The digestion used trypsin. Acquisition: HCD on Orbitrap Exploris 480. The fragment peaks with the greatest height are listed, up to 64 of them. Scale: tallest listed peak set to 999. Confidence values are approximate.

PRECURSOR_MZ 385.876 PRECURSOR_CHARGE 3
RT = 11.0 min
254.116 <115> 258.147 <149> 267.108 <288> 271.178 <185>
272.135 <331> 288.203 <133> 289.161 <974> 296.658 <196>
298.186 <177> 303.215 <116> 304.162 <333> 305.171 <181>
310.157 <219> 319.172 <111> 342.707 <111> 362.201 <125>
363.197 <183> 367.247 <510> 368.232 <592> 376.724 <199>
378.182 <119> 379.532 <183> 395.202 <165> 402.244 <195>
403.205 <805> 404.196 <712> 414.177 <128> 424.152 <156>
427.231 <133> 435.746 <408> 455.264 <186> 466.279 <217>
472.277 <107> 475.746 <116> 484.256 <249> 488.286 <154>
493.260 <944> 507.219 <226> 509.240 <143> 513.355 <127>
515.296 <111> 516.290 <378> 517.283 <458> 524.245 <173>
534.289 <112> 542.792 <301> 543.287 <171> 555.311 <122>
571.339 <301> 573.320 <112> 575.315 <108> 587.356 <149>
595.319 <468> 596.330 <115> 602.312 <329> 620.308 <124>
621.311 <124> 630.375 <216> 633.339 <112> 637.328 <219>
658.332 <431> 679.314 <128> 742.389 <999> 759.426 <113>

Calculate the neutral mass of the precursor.
1154.606 Da, found by subtracting 1.00728 from the m/z and multiplying the difference by 3.

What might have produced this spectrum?
AVDKFEYKR
Reliability: 99%

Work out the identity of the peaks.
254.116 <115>[unknown] 258.147 <149>[a3] 267.108 <288>[unknown] 271.178 <185>[unknown]
272.135 <331>[unknown] 288.203 <133>[unknown] 289.161 <974>[y4-H2O^2] 296.658 <196>[unknown]
298.186 <177>[unknown] 303.215 <116>[y2] 304.162 <333>[unknown] 305.171 <181>[unknown]
310.157 <219>[unknown] 319.172 <111>[unknown] 342.707 <111>[unknown] 362.201 <125>[y8^3]
363.197 <183>[unknown] 367.247 <510>[unknown] 368.232 <592>[unknown] 376.724 <199>[unknown]
378.182 <119>[unknown] 379.532 <183>[unknown] 395.202 <165>[unknown] 402.244 <195>[unknown]
403.205 <805>[unknown] 404.196 <712>[unknown] 414.177 <128>[unknown] 424.152 <156>[unknown]
427.231 <133>[y6-NH3^2] 435.746 <408>[y6^2] 455.264 <186>[unknown] 466.279 <217>[y3]
472.277 <107>[unknown] 475.746 <116>[unknown] 484.256 <249>[y7-H2O^2] 488.286 <154>[unknown]
493.260 <944>[y7^2] 507.219 <226>[unknown] 509.240 <143>[unknown] 513.355 <127>[unknown]
515.296 <111>[unknown] 516.290 <378>[unknown] 517.283 <458>[unknown] 524.245 <173>[unknown]
534.289 <112>[unknown] 542.792 <301>[y8^2] 543.287 <171>[b5-H2O] 555.311 <122>[unknown]
571.339 <301>[unknown] 573.320 <112>[unknown] 575.315 <108>[unknown] 587.356 <149>[unknown]
595.319 <468>[y4] 596.330 <115>[unknown] 602.312 <329>[unknown] 620.308 <124>[unknown]
621.311 <124>[unknown] 630.375 <216>[unknown] 633.339 <112>[unknown] 637.328 <219>[unknown]
658.332 <431>[unknown] 679.314 <128>[unknown] 742.389 <999>[y5] 759.426 <113>[unknown]
Another precursor seems to contribute: KEHELINNR (3+, m/z 384.88): b3 395.20, y3 403.21, y4 516.29, b4 524.25, b5 637.33